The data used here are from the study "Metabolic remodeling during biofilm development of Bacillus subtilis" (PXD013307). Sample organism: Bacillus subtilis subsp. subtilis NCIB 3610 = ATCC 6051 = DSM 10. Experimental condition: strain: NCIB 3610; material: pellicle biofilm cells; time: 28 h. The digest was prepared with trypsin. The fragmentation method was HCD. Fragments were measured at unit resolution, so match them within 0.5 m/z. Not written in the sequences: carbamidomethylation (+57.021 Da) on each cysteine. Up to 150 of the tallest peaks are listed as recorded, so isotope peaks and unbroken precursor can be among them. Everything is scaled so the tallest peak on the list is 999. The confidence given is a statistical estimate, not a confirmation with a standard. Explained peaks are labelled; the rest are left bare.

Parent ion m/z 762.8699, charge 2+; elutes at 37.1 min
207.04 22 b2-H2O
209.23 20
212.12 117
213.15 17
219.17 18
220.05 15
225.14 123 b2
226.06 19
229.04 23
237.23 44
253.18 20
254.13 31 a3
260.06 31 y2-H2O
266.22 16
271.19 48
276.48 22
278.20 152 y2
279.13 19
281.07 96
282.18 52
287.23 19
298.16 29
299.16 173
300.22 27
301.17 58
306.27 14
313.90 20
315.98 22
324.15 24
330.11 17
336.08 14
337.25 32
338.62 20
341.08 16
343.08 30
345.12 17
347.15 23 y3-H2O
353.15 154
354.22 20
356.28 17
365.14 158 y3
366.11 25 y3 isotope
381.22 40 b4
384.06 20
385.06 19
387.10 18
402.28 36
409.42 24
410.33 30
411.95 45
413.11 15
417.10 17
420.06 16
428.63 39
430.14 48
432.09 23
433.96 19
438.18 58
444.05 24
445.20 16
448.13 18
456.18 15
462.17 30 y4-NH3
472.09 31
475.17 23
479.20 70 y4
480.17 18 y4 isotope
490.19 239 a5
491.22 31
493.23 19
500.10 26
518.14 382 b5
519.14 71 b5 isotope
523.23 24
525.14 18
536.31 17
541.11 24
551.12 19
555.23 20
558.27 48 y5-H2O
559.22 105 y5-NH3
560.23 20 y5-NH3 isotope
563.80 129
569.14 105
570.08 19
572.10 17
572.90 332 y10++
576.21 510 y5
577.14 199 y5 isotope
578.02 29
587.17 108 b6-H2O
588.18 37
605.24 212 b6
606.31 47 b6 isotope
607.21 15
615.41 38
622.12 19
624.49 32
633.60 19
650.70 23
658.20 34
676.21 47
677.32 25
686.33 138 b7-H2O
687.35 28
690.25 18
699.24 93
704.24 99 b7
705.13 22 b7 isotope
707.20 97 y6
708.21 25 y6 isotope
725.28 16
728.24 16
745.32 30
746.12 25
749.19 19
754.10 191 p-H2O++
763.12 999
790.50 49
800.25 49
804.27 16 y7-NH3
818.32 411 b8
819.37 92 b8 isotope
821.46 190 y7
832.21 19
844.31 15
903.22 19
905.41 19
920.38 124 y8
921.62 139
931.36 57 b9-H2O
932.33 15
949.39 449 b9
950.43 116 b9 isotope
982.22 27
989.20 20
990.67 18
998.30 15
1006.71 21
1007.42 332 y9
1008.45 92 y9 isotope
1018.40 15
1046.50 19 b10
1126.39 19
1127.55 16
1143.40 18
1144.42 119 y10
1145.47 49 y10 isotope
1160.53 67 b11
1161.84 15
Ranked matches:
#1 [-17.0265]-QIGVHSVNMPNSMK: confident
Modified residues: cyclisation to pyroglutamate on the N-terminus
Formula: C64H105N19O20S2
Calculated monoisotopic mass: 1523.7225 Da
Bonds covered: 10 of 13
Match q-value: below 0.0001
Source protein: Sporulation-specific transcriptional regulator GerR (gerR, O34549)
Precursor neutral mass: 1523.725 Da
Residues the ladder does not order: Q1-I2, G3-V4, M13-K14